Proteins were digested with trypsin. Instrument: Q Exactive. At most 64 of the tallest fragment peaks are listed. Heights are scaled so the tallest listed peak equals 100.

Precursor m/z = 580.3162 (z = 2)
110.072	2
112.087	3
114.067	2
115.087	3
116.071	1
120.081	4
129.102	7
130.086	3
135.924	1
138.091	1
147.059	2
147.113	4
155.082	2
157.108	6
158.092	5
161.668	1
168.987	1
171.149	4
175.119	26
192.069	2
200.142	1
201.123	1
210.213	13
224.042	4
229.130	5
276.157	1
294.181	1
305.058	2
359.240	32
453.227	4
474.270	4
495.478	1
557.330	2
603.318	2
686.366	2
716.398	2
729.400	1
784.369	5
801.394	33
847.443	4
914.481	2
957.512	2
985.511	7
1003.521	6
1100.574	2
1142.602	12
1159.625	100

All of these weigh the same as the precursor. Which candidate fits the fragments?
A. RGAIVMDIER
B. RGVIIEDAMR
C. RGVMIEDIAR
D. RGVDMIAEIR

The peptide is RGVMIEDIAR (C).

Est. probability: 99%
What each peak is: y1 175.119, y3 359.240, y4 474.270, y5 603.318, y6 716.398, y7 847.443, y9 1003.521, b5 557.330, b6 686.366, b7 801.394, b8 914.481, b9 985.511, y1-H2O 157.108, y1-NH3 158.092, y2-NH3 229.130, b7-NH3 784.369, p 1159.625, imm R-NH3 112.087